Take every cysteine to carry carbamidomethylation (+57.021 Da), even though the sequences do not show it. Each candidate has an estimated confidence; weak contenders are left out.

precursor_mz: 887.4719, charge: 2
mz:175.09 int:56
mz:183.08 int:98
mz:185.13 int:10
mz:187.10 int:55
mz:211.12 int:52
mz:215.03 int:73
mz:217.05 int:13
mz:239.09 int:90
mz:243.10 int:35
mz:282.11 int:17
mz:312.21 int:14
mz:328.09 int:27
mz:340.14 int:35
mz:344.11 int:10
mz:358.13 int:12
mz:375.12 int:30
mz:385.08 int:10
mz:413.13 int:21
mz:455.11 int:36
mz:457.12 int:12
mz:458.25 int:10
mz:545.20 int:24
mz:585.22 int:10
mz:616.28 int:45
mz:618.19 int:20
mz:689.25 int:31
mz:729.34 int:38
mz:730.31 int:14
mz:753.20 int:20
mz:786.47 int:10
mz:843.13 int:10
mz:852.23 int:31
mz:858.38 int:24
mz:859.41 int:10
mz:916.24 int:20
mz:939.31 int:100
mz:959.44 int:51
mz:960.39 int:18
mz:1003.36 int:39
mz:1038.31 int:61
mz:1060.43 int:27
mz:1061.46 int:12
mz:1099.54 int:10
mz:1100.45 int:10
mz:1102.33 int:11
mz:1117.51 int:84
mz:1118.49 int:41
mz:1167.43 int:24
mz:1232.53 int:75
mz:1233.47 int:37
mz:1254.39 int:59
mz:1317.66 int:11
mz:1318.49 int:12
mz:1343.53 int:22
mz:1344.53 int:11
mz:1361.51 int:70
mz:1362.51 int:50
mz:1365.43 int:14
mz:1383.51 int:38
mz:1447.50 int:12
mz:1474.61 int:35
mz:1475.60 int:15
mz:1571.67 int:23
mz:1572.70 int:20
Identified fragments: 375.12: y3 +SIR, 545.20: y5 +GL, 616.28: y6 +A, 729.34: y7 +I, 858.38: y8 +E, 959.44: y9 +T, 1060.43: y10 +T, 1117.51: y11 +G, 1232.53: y12 +D, 1361.51: y13 +E, 1474.61: y14 +L, 1571.67: y15 +P, 786.47: y15 2+, 413.13: b4, 916.24: b9, 358.13: y3-NH3, 1099.54: y11-H2O, 1100.45: y11-NH3, 1343.53: y13-H2O, 185.13: b2-H2O, 282.11: b3-H2O, 385.08: a4, 175.09: y1 or a2, 730.31: y7 isotope, 859.41: y8 isotope, 960.39: y9 isotope, 1061.46: y10 isotope, 1118.49: y11 isotope, 1233.47: y12 isotope, 1362.51: y13 isotope, 1475.60: y14 isotope, 1572.70: y15 isotope
Ranking:
1. TTPLEDGTTEIAGLSIR, secure, 99%
Mods: none
Elemental formula: C75H128N20O29
Calculated mass: 1772.9156 Da
Error: +7.7 ppm
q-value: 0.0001
Protein: Uncharacterized protein ORF125 (ORF125, F1D1E8)
Protein positions: 142-158
Measured neutral mass: 1772.929 Da
Order taken from the database: G13-L14, S15-R17

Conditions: The study's record names Vibrio cholerae O1 biovar El Tor str. N16961 and Vibrio phage ICP1_2006_E. Sample conditions: strain: ICP1_2006_Dha_E deltaCRISPR deltacas2-3; material: purified ICP1 virions; genotype: PLE-negative host; treatment: infection with ICP1_2006_Dha_E deltaCRISPR deltacas2-3 at MOI 2.5. Enzymatic digestion was performed using trypsin. Spectra were recorded on Orbitrap Fusion Lumos using HCD fragmentation. The fragment scans are low resolution (about ±0.5 m/z).